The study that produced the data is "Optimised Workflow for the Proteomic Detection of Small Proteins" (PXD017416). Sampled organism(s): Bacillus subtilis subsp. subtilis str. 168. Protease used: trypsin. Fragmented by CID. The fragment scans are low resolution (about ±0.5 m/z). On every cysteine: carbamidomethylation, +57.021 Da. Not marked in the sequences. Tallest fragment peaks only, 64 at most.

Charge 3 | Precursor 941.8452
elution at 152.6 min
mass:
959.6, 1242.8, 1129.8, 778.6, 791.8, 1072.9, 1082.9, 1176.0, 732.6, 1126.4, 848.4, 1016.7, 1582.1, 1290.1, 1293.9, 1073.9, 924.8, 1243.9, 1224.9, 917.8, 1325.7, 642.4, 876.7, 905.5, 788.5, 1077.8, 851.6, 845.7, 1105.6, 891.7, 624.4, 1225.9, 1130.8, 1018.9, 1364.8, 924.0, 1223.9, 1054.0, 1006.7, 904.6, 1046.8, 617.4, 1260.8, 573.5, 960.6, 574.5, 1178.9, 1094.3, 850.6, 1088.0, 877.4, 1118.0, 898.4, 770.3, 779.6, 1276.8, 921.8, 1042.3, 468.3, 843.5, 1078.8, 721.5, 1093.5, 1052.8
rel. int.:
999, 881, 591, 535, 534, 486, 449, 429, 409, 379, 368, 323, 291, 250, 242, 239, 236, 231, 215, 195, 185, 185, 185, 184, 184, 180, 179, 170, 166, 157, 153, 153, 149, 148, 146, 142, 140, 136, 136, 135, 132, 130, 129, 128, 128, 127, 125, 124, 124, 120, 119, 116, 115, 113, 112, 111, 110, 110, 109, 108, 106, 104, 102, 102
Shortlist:
1. AMTAVVSGAEVILPLEGLINIDEEIAR (prob. 99%)
Mass error: +1.4 ppm
Cleavages seen: 15 of 26
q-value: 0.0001
Protein: Valine--tRNA ligase (valS, Q05873)
Measured neutral mass: 2822.514 Da
Fragment ions:
573.5	b6
617.4	y5
642.4	b7-H2O
732.6	y6
788.5	b9
791.8	y14(2+) or b16(2+)
845.7	y7
848.4	y15(2+)
876.7	b18(2+)
904.6	y16(2+)
917.8	b10
959.6	y8
960.6	y8 isotope
1016.7	b11
1018.9	y18(2+)
1046.8	b21(2+)
1072.9	y9
1073.9	y9 isotope
1082.9	y20(2+)
1126.4	y21(2+)
1129.8	b12
1130.8	b12 isotope
1176.0	y22(2+)
1242.8	y11 or b13
1260.8	y24(2+)
1290.1	b25(2+)
1325.7	b26(2+)
1582.1	y14 or b16